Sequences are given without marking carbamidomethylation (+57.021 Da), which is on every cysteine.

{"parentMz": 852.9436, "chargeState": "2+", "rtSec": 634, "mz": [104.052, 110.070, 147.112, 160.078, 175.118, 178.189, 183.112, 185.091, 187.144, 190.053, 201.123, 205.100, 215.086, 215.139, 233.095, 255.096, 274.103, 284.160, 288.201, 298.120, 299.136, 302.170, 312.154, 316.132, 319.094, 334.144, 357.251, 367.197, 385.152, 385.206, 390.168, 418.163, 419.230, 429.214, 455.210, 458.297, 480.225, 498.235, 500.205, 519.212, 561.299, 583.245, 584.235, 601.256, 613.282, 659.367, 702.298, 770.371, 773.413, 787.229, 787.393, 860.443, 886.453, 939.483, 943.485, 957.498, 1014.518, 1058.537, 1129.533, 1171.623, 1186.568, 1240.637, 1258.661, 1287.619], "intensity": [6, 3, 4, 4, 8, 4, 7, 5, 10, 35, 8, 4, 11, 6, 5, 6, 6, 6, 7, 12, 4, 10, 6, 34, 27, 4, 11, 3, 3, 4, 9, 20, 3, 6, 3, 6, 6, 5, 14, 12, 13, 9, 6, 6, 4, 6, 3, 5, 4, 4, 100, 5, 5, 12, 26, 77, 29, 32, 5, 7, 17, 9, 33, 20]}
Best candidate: MTTISLTPSNSNTPLK - near certain
Modifications: none | Chemical formula: C72H125N19O26S | Theoretical neutral mass: 1703.8764 Da | Mass error: -2.2 ppm | Explained intensity: 40% | Backbone bonds with an ion: 12 of 15 | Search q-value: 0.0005 | Observed mass: 1703.873 Da
Peak annotations: 147.112 y1, 357.251 y3, 458.297 y4, 659.367 y6, 773.413 y7, 860.443 y8, 957.498 y9, 1058.537 y10, 1171.623 y11, 1258.661 y12, 233.095 b2, 334.144 b3, 939.483 y9-H2O, 1240.637 y12-H2O, 215.086 b2-H2O, 316.132 b3-H2O, 429.214 b4-H2O, 205.100 a2, 284.160 TIS-H2O internal, 299.136 PSN internal, 302.170 TIS internal, 500.205 PSNSN internal, 601.256 PSNSNT internal, 104.052 immonium M

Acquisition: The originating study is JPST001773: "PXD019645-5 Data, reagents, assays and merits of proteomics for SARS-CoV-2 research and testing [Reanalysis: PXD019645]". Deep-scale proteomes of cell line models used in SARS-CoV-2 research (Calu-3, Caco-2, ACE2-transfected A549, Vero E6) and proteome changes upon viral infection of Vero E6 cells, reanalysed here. Protease: trypsin. The instrument in this experiment was Orbitrap Fusion Lumos.